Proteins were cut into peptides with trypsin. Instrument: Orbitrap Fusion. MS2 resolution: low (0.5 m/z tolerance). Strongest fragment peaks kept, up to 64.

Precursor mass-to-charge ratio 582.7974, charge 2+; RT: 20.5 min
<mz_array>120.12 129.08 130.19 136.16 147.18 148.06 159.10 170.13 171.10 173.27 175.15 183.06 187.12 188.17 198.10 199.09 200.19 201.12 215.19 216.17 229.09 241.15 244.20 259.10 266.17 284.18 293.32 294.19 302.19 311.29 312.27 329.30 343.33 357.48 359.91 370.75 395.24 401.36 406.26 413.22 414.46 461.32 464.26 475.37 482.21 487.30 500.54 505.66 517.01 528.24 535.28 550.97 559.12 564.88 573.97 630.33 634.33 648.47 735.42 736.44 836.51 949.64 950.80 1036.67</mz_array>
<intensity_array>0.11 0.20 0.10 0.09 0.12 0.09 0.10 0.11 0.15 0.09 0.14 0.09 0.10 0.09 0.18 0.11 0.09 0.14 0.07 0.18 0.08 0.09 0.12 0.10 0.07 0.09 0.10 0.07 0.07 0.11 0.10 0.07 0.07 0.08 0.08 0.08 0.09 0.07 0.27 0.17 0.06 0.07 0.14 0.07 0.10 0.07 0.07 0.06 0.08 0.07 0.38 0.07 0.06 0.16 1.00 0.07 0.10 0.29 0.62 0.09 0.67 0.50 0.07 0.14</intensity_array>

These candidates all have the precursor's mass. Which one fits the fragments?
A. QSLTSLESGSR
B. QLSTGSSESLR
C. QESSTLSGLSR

A, that is, QSLTSLESGSR. Series b and y, matched ions: 13 for A, 7 for B and 2 for C.

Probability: 0.99
Assignments: y1+ at 175.15, b2-H2O+ at 198.10, b2+ at 216.17, y2-H2O+ at 244.20, y3-NH3+ at 302.19, b3-H2O+ at 311.29, b3+ at 329.30, y4+ at 406.26, b4-NH3+ at 413.22, y9++ at 475.37, y5+ at 535.28, precursor-H2O++ at 573.97, y6+ at 648.47, y7+ at 735.42, y7+ iso1 at 736.44, y8+ at 836.51, y9+ at 949.64, y9+ iso1 at 950.80, y10+ at 1036.67